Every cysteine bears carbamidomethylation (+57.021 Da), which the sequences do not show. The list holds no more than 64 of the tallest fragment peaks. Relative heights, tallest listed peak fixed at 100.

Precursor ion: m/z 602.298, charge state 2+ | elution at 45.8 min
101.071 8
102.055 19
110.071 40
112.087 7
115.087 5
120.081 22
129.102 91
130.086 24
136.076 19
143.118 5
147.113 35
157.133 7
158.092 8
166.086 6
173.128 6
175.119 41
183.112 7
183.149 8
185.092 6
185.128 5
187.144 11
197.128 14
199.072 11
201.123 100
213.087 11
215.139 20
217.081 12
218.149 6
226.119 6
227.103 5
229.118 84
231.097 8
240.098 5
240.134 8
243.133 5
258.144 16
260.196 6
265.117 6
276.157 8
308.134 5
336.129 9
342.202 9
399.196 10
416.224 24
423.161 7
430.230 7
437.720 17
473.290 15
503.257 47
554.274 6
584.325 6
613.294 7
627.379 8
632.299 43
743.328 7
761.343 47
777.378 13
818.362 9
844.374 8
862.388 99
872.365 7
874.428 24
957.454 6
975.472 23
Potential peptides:
1. DLLTEESPSGR (0.99)
Molecular formula: C49H82N14O21
Bonds covered: 7 of 10
Organism: Homo sapiens
Order not fixed by the main ion series: D1-L2, P8-G10
Peak assignments: {"Imm-E": 102.055, "Imm-R-NH3": 112.087, "y1-NH3+": 158.092, "y1+": 175.119, "int(SP)": 185.092, "int(LT-CO)": 187.144, "int(LT-H2O)": 197.128, "int(ES-H2O)": 199.072, "a2+": 201.123, "int(TE-H2O)": 213.087, "int(LT)": 215.139, "int(ES)": 217.081, "b2+": 229.118, "int(TE)": 231.097, "b3+": 342.202, "y4-NH3+": 399.196, "y4+": 416.224, "y5+": 503.257, "y6+": 632.299, "y7-H2O+": 743.328, "y7+": 761.343, "y8-H2O+": 844.374, "y8+": 862.388, "y9-H2O+": 957.454, "y9+": 975.472}

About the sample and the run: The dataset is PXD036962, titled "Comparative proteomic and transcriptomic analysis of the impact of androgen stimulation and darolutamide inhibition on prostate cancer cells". Derived from Homo sapiens. Digestion enzyme: trypsin. Run on Q Exactive Plus, fragmented with HCD.